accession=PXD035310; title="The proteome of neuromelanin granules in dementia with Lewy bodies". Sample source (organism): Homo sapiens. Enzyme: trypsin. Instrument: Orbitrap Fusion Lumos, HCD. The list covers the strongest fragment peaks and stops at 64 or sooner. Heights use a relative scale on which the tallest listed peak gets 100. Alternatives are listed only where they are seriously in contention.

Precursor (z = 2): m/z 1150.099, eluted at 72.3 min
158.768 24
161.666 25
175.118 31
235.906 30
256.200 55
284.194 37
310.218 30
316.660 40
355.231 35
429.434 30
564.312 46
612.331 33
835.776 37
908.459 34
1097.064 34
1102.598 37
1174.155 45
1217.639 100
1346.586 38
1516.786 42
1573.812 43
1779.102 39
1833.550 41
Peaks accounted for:
175.12	y1
564.31	y4
1217.64	y10
1516.79	y13
1573.81	y14
908.46	y17²⁺
284.19	b2
355.23	b3
612.33	b6
256.20	a2
Proposed sequence: (cam)-IIAEGANGPTTPEADKIFLER (0.35); or other (0.65)